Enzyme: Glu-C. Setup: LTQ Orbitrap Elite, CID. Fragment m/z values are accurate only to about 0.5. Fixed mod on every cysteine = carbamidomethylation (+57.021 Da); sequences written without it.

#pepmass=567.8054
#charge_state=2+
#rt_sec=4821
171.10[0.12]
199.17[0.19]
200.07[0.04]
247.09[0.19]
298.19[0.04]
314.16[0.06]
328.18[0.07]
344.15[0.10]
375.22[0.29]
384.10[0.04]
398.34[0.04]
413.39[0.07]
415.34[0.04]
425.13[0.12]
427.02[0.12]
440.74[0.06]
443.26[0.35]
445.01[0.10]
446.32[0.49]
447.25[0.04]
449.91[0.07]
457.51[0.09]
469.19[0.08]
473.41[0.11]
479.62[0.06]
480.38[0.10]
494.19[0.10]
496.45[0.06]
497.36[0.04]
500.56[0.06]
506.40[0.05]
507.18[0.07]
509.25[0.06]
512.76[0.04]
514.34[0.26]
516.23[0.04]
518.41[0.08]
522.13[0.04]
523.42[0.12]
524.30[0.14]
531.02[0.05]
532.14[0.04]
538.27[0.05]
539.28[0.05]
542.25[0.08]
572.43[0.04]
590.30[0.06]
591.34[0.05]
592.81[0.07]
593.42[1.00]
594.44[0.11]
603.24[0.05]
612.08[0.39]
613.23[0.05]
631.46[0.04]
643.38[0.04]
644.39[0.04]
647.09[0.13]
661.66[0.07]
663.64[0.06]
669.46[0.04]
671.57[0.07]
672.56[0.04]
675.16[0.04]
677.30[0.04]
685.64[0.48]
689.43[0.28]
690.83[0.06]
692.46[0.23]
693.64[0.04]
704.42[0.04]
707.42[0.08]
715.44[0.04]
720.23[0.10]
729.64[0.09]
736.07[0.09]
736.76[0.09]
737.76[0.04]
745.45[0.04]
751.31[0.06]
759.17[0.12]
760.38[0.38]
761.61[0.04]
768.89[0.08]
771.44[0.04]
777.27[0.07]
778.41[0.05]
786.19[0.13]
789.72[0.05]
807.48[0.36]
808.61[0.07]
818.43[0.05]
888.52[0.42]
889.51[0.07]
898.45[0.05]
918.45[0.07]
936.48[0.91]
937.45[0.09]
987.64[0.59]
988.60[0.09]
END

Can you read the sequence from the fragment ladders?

Precursor m/z = 567.8054, charge = 2+, neutral mass = 1133.596 Da.

In the y series, reading runs from the C-terminus and begins at water plus a proton (19.018):
y2 247.09: +228.07 = possibly D + L/I, or E + V, or M + P, or N + N (order not shown)
y3 375.22: +128.13 = K/Q
y4 446.32: +71.10 = A
y5 593.42: +147.10 = F
y6 692.46: +99.04 = V
y7 807.48: +115.02 = D
y8 936.48: +129.00 = E
Remaining mass between the last y ion and MH+: 198.12 = possibly P + T, or V + V (order not shown)

b ions read from the N-terminal end; the starting point is a proton (1.007):
b2 199.17: +198.16 = possibly P + T, or V + V (order not shown)
b3 328.18: +129.01 = E
b4 443.26: +115.08 = D
b5 542.25: +98.99 = V
b6 689.43: +147.18 = F
b7 760.38: +70.95 = A
b8 888.52: +128.14 = K/Q
b9 987.64: +99.12 = V
What remains between the final b ion and the whole peptide (MH+, less water)? 128.95 = E

Together the steps give [gap 198.16]EDVFA(K/Q)VE, with each open stretch written as its mass.

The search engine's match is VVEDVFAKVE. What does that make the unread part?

The gap of 198.16 is VV, calculated 198.137.
Whole peptide: calculated 1133.597 Da, measured 1133.596.

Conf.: 0.99
Interpreted peaks:
171.10  a2
199.17  b2
247.09  y2
328.18  b3
375.22  y3
415.34  a4
443.26  b4
445.01  b8(2+)
446.32  y4
447.25  y4 13C
514.34  a5
518.41  y9(2+)
524.30  b5-H2O
542.25  b5
593.42  y5
594.44  y5 13C
689.43  b6
692.46  y6
693.64  y6 13C
760.38  b7
807.48  y7
808.61  y7 13C
888.52  b8
889.51  b8 13C
936.48  y8
937.45  y8 13C
987.64  b9
988.60  b9 13C